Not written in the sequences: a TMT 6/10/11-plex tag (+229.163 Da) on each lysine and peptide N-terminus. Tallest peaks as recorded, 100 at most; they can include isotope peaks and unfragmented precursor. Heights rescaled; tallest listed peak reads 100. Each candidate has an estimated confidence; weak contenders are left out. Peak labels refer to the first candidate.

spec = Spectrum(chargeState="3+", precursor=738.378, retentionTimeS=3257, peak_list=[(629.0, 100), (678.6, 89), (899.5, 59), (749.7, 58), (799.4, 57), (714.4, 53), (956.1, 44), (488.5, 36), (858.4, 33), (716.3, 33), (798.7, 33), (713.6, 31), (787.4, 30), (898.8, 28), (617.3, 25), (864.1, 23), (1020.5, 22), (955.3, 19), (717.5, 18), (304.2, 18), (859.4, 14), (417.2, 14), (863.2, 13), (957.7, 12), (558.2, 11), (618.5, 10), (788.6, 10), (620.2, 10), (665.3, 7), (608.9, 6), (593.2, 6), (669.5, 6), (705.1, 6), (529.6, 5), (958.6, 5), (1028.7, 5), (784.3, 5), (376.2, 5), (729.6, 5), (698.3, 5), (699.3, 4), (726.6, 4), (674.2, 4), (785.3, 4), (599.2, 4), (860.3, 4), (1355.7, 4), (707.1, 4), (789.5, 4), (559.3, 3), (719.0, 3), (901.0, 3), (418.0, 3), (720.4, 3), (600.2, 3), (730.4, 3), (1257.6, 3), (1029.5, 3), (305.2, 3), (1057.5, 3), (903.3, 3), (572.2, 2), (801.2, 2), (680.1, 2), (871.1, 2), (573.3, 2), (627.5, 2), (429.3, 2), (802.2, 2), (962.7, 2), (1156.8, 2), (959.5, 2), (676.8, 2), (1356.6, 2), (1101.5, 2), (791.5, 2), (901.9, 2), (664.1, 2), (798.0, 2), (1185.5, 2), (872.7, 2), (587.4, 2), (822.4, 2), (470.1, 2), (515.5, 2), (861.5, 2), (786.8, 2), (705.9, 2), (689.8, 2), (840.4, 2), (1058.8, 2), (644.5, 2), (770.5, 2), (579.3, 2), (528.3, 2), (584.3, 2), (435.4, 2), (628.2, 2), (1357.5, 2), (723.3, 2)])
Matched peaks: 304.2 -> y2, 417.2 -> y3, 488.5 -> y4, 617.3 -> y5, 716.3 -> y6, 787.4 -> y7, 858.4 -> y8, 1028.7 -> y10, 1156.8 -> y11, 429.3 -> b2, 558.2 -> b3, 784.3 -> b5, 1057.5 -> b8, 593.2 -> b9²⁺, 629.0 -> b10²⁺, 1355.7 -> b11, 678.6 -> b11²⁺, 713.6 -> b12²⁺, 749.7 -> b13²⁺, 798.7 -> b14²⁺, 863.2 -> b15²⁺, 898.8 -> b16²⁺, 955.3 -> b17²⁺, 1020.5 -> b18²⁺, 698.3 -> y6-H2O, 620.2 -> b10-H2O²⁺ or b10-NH3²⁺, 418.0 -> y3 isotope, 559.3 -> b3 isotope, 618.5 -> y5 isotope, 788.6 -> y7 isotope, 859.4 -> y8 isotope, 1029.5 -> y10 isotope, 1356.6 -> b11 isotope
Ranked matches: {"AQEPESGEQAVAAVEALER": 0.99}
Molecular formula: C90[13C]4H154N25[15N]O35
Calculated mass: 2212.1174 Da
Explained intensity: 61%
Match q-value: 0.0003
Protein: Zinc finger protein 496 (ZNF496, Q96IT1)
Order not shown by the fragments: A1-Q2, P4-E5, S6-E8

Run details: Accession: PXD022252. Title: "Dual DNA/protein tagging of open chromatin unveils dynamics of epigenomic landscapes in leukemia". The biological material was derived from Homo sapiens. Conditions of this sample: material: nuclear lysate; extract: streptavidin enrichment of biotin-tagged chromatin proteins. Enzyme used for proteolysis: trypsin. Mass spectrometer LTQ Orbitrap, fragmentation CID. The fragment scans are low resolution (about ±0.5 m/z).